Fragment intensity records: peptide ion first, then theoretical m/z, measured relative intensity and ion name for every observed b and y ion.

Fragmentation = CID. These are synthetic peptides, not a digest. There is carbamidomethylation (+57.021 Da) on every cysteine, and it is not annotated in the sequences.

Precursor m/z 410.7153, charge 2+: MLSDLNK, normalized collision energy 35
147.1128, 1 <y1>
245.1318, 32 <b2>
245.1370, 32 <y4 2+>
261.1557, 1 <y2>
288.6530, 1 <y5 2+>
332.1638, 2 <b3>
345.1951, 1 <y6 2+>
374.2398, 3 <y3>
447.1908, 2 <b4>
489.2667, 3 <y4>
560.2748, 2 <b5>
576.2988, 100 <y5>
674.3178, 1 <b6>
689.3828, 25 <y6>

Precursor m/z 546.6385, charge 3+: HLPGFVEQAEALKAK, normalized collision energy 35
203.1159, 1 <b4 2+>
218.1499, 2 <y2>
230.1681, 1 <y4 2+>
251.1503, 24 <b2>
265.6867, 1 <y5 2+>
276.6501, 1 <b5 2+>
326.1843, 2 <b6 2+>
330.2080, 1 <y6 2+>
346.2449, 2 <y3>
348.2030, 1 <b3>
365.7265, 2 <y7 2+>
390.7056, 4 <b7 2+>
405.2245, 1 <b4>
429.7558, 3 <y8 2+>
454.7349, 2 <b8 2+>
459.3289, 3 <y4>
490.2534, 6 <b9 2+>
494.2771, 4 <y9 2+>
530.3661, 10 <y5>
552.2929, 9 <b5>
554.7747, 1 <b10 2+>
590.2933, 2 <b11 2+>
617.3455, 1 <y11 2+>
645.8563, 2 <y12 2+>
646.8353, 1 <b12 2+>
651.3613, 14 <b6>
659.4086, 12 <y6>
694.3826, 100 <y13 2+>
710.8828, 1 <b13 2+>
730.4457, 12 <y7>
746.4014, 3 <b14 2+>
750.9247, 13 <y14 2+>
780.4039, 6 <b7>
858.5043, 5 <y8>
908.4625, 2 <b8>
979.4996, 1 <b9>
987.5469, 3 <y9>
1086.6154, 1 <y10>
1108.5422, 1 <b10>
1179.5793, 1 <b11>
1233.6837, 1 <y11>
1290.7052, 1 <y12>
1292.6633, 1 <b12>

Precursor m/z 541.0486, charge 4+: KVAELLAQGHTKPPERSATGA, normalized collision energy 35
228.1707, 4 <b2>
248.1241, 1 <y3>
271.1708, 2 <b5 2+>
299.2078, 2 <b3>
319.1612, 2 <y4>
338.5173, 3 <y10 3+>
346.1721, 2 <y7 2+>
363.2314, 2 <b7 2+>
372.1999, 3 <y11 3+>
406.1932, 4 <y5>
417.8862, 5 <y12 3+>
426.2506, 6 <b12 3+>
427.2607, 10 <b8 2+>
428.2504, 6 <b4>
436.8933, 10 <y13 3+>
455.7715, 27 <b9 2+>
458.6015, 5 <b13 3+>
479.5795, 12 <y14 3+>
490.9524, 12 <b14 3+>
503.2586, 32 <y15 3+>
507.2724, 8 <y10 2+>
524.3009, 33 <b10 2+>
557.7962, 5 <y11 2+>
562.2944, 5 <y6>
574.8248, 15 <b11 2+>
578.6479, 27 <y17 3+>
586.0003, 5 <b16 3+>
621.6622, 8 <y18 3+>
626.3256, 23 <y12 2+>
638.6901, 16 <b18 3+>
638.8723, 16 <b12 2+>
654.4185, 100 <b6>
654.8364, 100 <y13 2+>
672.3726, 21 <b19 3+>
687.3986, 6 <b13 2+>
691.3369, 38 <y7>
691.3798, 38 <b20 3+>
718.8657, 28 <y14 2+>
725.4556, 12 <b7>
754.3842, 87 <y15 2+>
788.3897, 14 <y8>
800.4463, 1 <b15 2+>
810.9263, 42 <y16 2+>
853.5142, 4 <b8>
867.4683, 32 <y17 2+>
878.4968, 2 <b16 2+>
885.4424, 32 <y9>
910.5356, 3 <b9>
931.9896, 18 <y18 2+>
957.5314, 1 <b18 2+>
967.5081, 8 <y19 2+>
1013.5374, 2 <y10>
1036.5660, 1 <b20 2+>
1047.5946, 1 <b10>
1114.5851, 1 <y11>
1148.6422, 3 <b11>
1251.6440, 1 <y12>
1276.7372, 1 <b12>

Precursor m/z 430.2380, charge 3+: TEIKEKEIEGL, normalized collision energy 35
132.1019, 9 <y1>
189.1234, 15 <y2>
231.0975, 29 <b2>
301.1632, 2 <b5 2+>
318.1660, 2 <y3>
344.1816, 5 <b3>
344.6974, 1 <y6 2+>
365.2107, 5 <b6 2+>
409.2187, 18 <y7 2+>
472.2766, 3 <b4>
473.2662, 4 <y8 2+>
486.2740, 10 <b8 2+>
529.8082, 100 <y9 2+>
550.7953, 38 <b9 2+>
560.2926, 1 <y5>
579.3060, 50 <b10 2+>
594.3295, 16 <y10 2+>
601.3192, 1 <b5>
688.3876, 2 <y6>
729.4141, 6 <b6>
817.4302, 1 <y7>
858.4567, 1 <b7>
945.5251, 1 <y8>
971.5408, 1 <b8>

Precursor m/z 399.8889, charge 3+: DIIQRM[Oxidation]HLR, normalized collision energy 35
175.1190, 8 <y1>
213.1346, 1 <y3 2+>
229.1183, 10 <b2>
286.6523, 23 <y4 2+>
288.2030, 2 <y2>
313.6847, 2 <b5 2+>
342.2024, 3 <b3>
364.7029, 7 <y5 2+>
387.2024, 2 <b6 2+>
425.2619, 1 <y3>
428.7321, 18 <y6 2+>
455.7318, 2 <b7 2+>
470.2609, 1 <b4>
485.2742, 100 <y7 2+>
512.2739, 3 <b8 2+>
541.8162, 1 <y8 2+>
572.2973, 3 <y4>
626.3621, 1 <b5>
773.3975, 1 <b6>
856.4570, 1 <y6>

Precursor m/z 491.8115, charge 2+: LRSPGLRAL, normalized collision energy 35
132.1019, 1 <y1>
203.1390, 2 <y2>
256.1530, 1 <b5 2+>
265.1765, 1 <y5 2+>
270.1924, 11 <b2>
312.6950, 2 <b6 2+>
313.7029, 3 <y6 2+>
357.2189, 7 <y7 2+>
357.2245, 7 <b3>
359.2401, 1 <y3>
390.7456, 29 <b7 2+>
426.2641, 6 <b8 2+>
435.2694, 100 <y8 2+>
454.2773, 1 <b4>
472.3242, 1 <y4>
511.2987, 3 <b5>
529.3456, 4 <y5>
624.3828, 8 <b6>
626.3984, 22 <y6>
713.4304, 34 <y7>
780.4839, 1 <b7>
851.5210, 1 <b8>
869.5316, 1 <y8>

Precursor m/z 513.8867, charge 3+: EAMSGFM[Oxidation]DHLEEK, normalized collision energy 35
201.0870, 2 <b2>
276.1554, 1 <y2>
328.1741, 1 <y5 2+>
332.1275, 1 <b3>
385.6876, 3 <y6 2+>
405.1980, 1 <y3>
419.1595, 1 <b4>
459.2053, 8 <y7 2+>
532.7395, 15 <y8 2+>
561.2502, 74 <y9 2+>
604.7662, 100 <y10 2+>
632.7523, 1 <b11 2+>
655.3409, 1 <y5>
670.2865, 14 <y11 2+>
697.2736, 1 <b12 2+>
705.8051, 1 <y12 2+>
770.2848, 1 <b7>
770.3679, 1 <y6>
917.4033, 1 <y7>
1208.5253, 1 <y10>

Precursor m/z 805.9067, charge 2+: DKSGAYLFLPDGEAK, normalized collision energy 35
244.1292, 5 <b2>
331.1612, 3 <b3>
347.1925, 1 <y3>
365.1925, 1 <y7 2+>
368.1872, 1 <b7 2+>
388.1827, 2 <b4>
404.2140, 21 <y4>
459.2198, 6 <b5>
495.2687, 2 <y9 2+>
498.2635, 1 <b9 2+>
519.2409, 15 <y5>
604.3033, 13 <b11 2+>
612.3190, 4 <y11 2+>
616.2937, 100 <y6>
622.2831, 16 <b6>
684.3457, 7 <y13 2+>
697.3353, 4 <b13 2+>
729.3777, 39 <y7>
735.3672, 35 <b7>
748.3932, 42 <y14 2+>
876.4462, 50 <y8>
882.4356, 30 <b8>
989.5302, 37 <y9>
995.5197, 79 <b9>
1092.5724, 6 <b10>
1152.5935, 31 <y10>
1207.5994, 30 <b11>
1223.6306, 8 <y11>
1264.6208, 2 <b12>
1280.6521, 13 <y12>
1367.6842, 29 <y13>
1393.6635, 12 <b13>
1464.7006, 7 <b14>

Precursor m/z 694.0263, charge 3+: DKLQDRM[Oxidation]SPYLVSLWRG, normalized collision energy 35
232.1404, 2 <y2>
243.1396, 1 <b4 2+>
244.1292, 4 <b2>
266.1555, 1 <y4 2+>
309.6715, 1 <y5 2+>
357.2133, 6 <b3>
359.2057, 2 <y6 2+>
418.2197, 16 <y3>
452.2213, 2 <b7 2+>
485.2718, 4 <b4>
495.7373, 5 <b8 2+>
497.2794, 2 <y8 2+>
531.3038, 17 <y4>
544.2637, 20 <b9 2+>
545.8058, 7 <y9 2+>
589.3218, 4 <y10 2+>
600.2988, 21 <b5>
618.3358, 88 <y5>
625.7953, 17 <b10 2+>
682.3373, 15 <b11 2+>
717.4042, 71 <y6>
731.8716, 46 <b12 2+>
740.8901, 42 <y12 2+>
756.3999, 5 <b6>
775.3876, 13 <b13 2+>
798.4036, 27 <y13 2+>
830.4883, 53 <y7>
831.9296, 24 <b14 2+>
862.4329, 57 <y14 2+>
903.4353, 6 <b7>
918.9749, 100 <y15 2+>
924.9693, 4 <b15 2+>
990.4673, 8 <b8>
993.5516, 9 <y8>
1087.5200, 4 <b9>
1090.6044, 11 <y9>
1177.6365, 3 <y10>
1250.5834, 1 <b10>
1324.6719, 1 <y11>
1363.6675, 1 <b11>
1462.7358, 1 <b12>
1480.7729, 1 <y12>
1549.7679, 1 <b13>